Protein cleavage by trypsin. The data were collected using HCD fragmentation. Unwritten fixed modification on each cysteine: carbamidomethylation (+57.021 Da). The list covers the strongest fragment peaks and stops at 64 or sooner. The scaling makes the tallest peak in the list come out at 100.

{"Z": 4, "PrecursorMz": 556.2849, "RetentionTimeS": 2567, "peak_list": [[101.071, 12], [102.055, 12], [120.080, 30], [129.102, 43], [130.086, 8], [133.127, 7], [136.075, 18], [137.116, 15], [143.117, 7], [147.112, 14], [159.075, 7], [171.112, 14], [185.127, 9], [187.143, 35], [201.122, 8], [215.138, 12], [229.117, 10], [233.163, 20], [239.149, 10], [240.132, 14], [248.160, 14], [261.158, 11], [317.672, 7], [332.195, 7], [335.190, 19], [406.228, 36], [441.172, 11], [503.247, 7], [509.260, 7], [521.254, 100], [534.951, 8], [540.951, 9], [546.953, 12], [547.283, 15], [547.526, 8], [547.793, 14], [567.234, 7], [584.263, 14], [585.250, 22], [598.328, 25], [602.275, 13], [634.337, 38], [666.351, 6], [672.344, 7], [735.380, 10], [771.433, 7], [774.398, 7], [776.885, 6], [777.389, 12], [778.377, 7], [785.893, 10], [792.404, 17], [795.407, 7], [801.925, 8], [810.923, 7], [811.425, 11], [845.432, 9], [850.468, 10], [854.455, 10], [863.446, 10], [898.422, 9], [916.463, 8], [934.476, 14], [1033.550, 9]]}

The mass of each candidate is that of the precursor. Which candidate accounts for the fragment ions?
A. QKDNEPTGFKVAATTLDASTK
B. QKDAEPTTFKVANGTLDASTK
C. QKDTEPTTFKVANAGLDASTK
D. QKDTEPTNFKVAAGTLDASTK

Answer: D, QKDTEPTNFKVAAGTLDASTK. In terms of matched b and y ions, the counts are 8 for A, 9 for B, 10 for C and 15 for D.

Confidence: firm
Peak labels: 147.112 y1, 248.160 y2, 335.190 y3, 406.228 y4, 521.254 y5, 634.337 y6, 317.672 y6^2, 735.380 y7, 792.404 y8, 863.446 y9, 934.476 y10, 1033.550 y11, 810.923 y16^2, 540.951 y16^3, 602.275 b5, 129.102 y1-H2O, 130.086 y1-NH3, 503.247 y5-H2O, 774.398 y8-H2O, 845.432 y9-H2O, 916.463 y10-H2O, 801.925 y16-H2O^2, 239.149 b2-H2O, 240.132 b2-NH3, 120.080 b2-H2O^2, 584.263 b5-H2O, 585.250 b5-NH3, 785.893 b15-H2O^2, 101.071 a1, 143.117 internal-VA-CO, 159.075 internal-GT, 171.112 internal-VA, 187.143 internal-TL-CO, 201.122 internal-LD-CO, 215.138 internal-TL, 229.117 internal-LD, 102.055 E immonium, 811.425 y16^2 iso1